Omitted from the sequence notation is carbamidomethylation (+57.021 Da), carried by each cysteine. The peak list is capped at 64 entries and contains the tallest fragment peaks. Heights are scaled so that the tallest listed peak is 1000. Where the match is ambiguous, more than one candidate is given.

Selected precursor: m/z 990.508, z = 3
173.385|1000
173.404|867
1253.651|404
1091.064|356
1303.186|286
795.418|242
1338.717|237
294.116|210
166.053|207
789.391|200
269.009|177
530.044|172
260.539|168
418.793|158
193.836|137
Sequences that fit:
#1 WLVQALHGHGNVIYLGGPPGNPIDVAQM[Oxidation] (uncertain)
Observed mass: 2968.502 Da
Fragment matches: y1 166.053 | y2 294.116 | y7 789.391 | b21^2 1091.064 | b24^2 1253.651 | b25^2 1303.186 | b26^2 1338.717

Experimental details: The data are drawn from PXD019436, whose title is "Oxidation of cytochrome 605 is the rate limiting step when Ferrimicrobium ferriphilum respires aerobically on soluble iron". Species: Ferrimicrobium acidiphilum DSM 19497. Sample conditions: run type: fraction series; strain: DSM 19497; material: cells; fraction: basic reverse phase fraction 06. Proteins were cut into peptides with trypsin. These are HCD spectra acquired on Orbitrap Fusion.